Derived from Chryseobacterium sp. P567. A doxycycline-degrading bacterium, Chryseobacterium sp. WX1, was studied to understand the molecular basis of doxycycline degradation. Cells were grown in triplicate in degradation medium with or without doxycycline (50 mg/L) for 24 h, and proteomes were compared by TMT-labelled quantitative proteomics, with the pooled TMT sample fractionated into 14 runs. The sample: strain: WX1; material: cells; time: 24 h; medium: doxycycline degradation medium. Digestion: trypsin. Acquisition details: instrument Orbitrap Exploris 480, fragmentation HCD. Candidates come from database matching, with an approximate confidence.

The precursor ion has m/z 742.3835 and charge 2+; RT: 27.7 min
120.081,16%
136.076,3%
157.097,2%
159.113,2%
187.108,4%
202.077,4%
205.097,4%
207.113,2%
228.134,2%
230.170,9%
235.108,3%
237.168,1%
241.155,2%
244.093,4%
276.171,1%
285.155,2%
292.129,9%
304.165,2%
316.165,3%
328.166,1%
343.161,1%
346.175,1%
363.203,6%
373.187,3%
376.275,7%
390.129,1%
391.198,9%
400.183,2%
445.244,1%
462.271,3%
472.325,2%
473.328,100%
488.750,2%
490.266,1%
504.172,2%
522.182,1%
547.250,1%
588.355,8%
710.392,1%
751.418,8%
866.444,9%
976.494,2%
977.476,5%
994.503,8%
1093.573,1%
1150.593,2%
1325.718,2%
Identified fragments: 376.275 -> y1 +K[TMT6plex], 473.328 -> y2 +P, 588.355 -> y3 +D, 751.418 -> y4 +Y, 866.444 -> y5 +D, 994.503 -> y6 +Q, 1093.573 -> y7 +V, 1150.593 -> y8 +G, 187.108 -> b2 +VS, 391.198 -> b4 +FG, 490.266 -> b5 +V, 976.494 -> y6-18, 977.476 -> y6-17, 488.750 -> y6-18^2+, 316.165 -> b3-18, 373.187 -> b4-18, 159.113 -> a2, 363.203 -> a4, 462.271 -> a5, 157.097 -> int GV, 205.097 -> int FG, 207.113 -> int SF-28, 228.134 -> int VQ, 235.108 -> int SF, 244.093 -> int QD, 285.155 -> int GVQ, 292.129 -> int SFG, 304.165 -> int FGV, 343.161 -> int VQD, 400.183 -> int GVQD, 522.182 -> int QDYD, 120.081 -> imm F, 136.076 -> imm Y, 230.170 -> whole tag
Top candidate: VSFGVQDYDPK[TMT6plex]
Estimated probability: 99%
Formula: C65[13C]4H103N14[15N]O21 | Share of listed intensity explained: 92% | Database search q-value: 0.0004 | Measured neutral mass: 1482.752 Da